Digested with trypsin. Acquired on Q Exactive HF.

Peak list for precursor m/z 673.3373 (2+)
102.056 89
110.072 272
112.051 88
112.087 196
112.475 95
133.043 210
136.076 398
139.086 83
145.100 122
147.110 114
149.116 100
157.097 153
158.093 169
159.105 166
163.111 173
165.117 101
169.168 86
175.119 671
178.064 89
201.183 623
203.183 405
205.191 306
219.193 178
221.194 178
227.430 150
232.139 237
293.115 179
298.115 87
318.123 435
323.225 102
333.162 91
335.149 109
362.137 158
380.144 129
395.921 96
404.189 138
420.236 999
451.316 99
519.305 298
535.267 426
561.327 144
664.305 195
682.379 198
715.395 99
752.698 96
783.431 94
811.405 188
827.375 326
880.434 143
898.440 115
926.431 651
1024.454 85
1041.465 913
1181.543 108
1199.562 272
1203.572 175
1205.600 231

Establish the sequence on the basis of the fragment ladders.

From precursor m/z 673.3373 and charge 2+, the neutral mass comes to 1344.660 Da.

We read the y series from the C-terminus, starting from water plus a proton (19.018):
y1 175.119: +156.101 = R
y2 335.149: +160.030 = C(+57.02)
y4 535.267: +200.118 = a gap consistent with L/I + S, or T + V
y5 664.305: +129.038 = E
y6 827.375: +163.070 = Y
y7 926.431: +99.056 = V
Between the last y ion and the whole peptide (MH+): 419.24 = D with the terminal +304.21

From the N-terminus, the b series, with one proton (1.007) as its origin:
b1 420.236: +419.229 = D with the terminal +304.21
b2 519.305: +99.069 = V
b3 682.379: +163.074 = Y
b4 811.405: +129.026 = E
b5 898.440: +87.035 = S
Gap between the last b ion and the whole peptide (MH+, less water): 429.22 = a stretch that the mass alone does not identify

Joining the ladders at b 898.440 and y 335.149: 113.09 = L/I

Record: peptide (itraq8)-DVYESLC(cam)R, matched; mass 1344.665 Da, calculated. The steps do not tell L from I, so the letters chosen there are not shown by the ladders.

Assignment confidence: firm
Explained peaks:
- 175.12: y(1)
- 335.15: y(2)
- 535.27: y(4)
- 664.31: y(5)
- 827.38: y(6)
- 926.43: y(7)
- 420.24: b(1)
- 519.31: b(2)
- 682.38: b(3)
- 811.41: b(4)
- 898.44: b(5)
- 158.09: y(1)-NH3
- 318.12: y(2)-NH3
- 880.43: b(5)-H2O
- 380.14: internal YES
- 102.06: Imm-E
- 112.09: Imm-R-NH3
- 133.04: Imm-C(cam)
- 136.08: Imm-Y